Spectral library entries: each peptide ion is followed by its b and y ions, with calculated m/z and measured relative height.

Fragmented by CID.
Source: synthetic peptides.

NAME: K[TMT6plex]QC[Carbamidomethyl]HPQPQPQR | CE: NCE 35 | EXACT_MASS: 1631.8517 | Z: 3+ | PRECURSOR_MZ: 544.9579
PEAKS
175.1190 / 40 y(1); 243.6655 / 20 b(2)(2+)
323.6808 / 20 b(3)(2+); 392.2103 / 240 b(4)(2+)
400.2303 / 120 y(3); 425.7301 / 210 y(7)(2+)
440.7367 / 60 b(5)(2+); 486.3238 / 210 b(2)
494.2596 / 70 y(8)(2+); 504.7660 / 400 b(6)(2+)
528.2889 / 290 y(4); 574.2749 / 60 y(9)(2+)
617.3217 / 260 b(8)(2+); 625.3416 / 1000 y(5)
646.3544 / 210 b(3); 729.8773 / 320 b(10)(2+)
753.4002 / 50 y(6); 783.4133 / 510 b(4)
850.4530 / 690 y(7); 1008.5247 / 10 b(6)
$$$$

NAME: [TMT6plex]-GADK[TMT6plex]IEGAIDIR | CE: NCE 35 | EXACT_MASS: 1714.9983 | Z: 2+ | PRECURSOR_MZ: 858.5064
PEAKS
287.1917 / 10 b(1); 288.2030 / 390 y(2)
358.2288 / 10 b(2); 473.2557 / 160 b(3)
536.8238 / 10 b(6)(2+); 587.3511 / 20 y(5)
600.8531 / 30 b(8)(2+); 622.3822 / 160 y(9)(2+)
644.3726 / 150 y(6); 657.3951 / 20 b(9)(2+)
679.8957 / 10 y(10)(2+); 715.4142 / 120 y(11)(2+)
771.4506 / 80 b(11)(2+); 773.4152 / 30 y(7)
830.5136 / 110 b(4); 886.4993 / 20 y(8)
943.5977 / 40 b(5); 1072.6403 / 170 b(6)
1129.6617 / 20 b(7); 1200.6989 / 20 b(8)
1243.7572 / 180 y(9); 1313.7830 / 30 b(9)
1358.7841 / 30 y(10); 1428.8098 / 1000 b(10)
1429.8212 / 260 y(11); 1541.8939 / 60 b(11)
$$$$

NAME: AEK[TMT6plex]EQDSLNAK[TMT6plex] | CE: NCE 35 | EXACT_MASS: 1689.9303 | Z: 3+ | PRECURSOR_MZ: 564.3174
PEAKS
201.0870 / 43 b(2); 281.1815 / 22 y(3)(2+)
337.7236 / 43 y(4)(2+); 344.1974 / 22 b(4)(2+)
376.2757 / 1000 y(1); 381.2396 / 43 y(5)(2+)
408.2267 / 109 b(5)(2+); 438.7531 / 43 y(6)(2+)
447.3128 / 717 y(2); 465.7401 / 348 b(6)(2+)
502.7823 / 87 y(7)(2+); 509.2561 / 239 b(7)(2+)
622.8196 / 370 b(9)(2+); 658.3382 / 391 b(10)(2+)
674.4398 / 196 y(4); 687.3875 / 130 b(4)
745.9326 / 65 y(9)(2+); 761.4719 / 130 y(5)
815.4460 / 109 b(5); 876.4988 / 87 y(6)
930.4730 / 65 b(6)
$$$$

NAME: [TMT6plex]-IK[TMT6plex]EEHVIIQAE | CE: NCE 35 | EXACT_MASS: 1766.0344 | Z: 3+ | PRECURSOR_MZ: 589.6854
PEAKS
219.0975 / 51 y(2); 347.1561 / 51 y(3)
415.2810 / 51 b(3)(2+); 460.2402 / 68 y(4)
479.8023 / 186 b(4)(2+); 548.3318 / 203 b(5)(2+)
573.3243 / 17 y(5); 597.8660 / 322 b(6)(2+)
654.4080 / 1000 b(7)(2+); 710.9500 / 916 b(8)(2+)
774.9793 / 746 b(9)(2+); 810.4979 / 186 b(10)(2+)
$$$$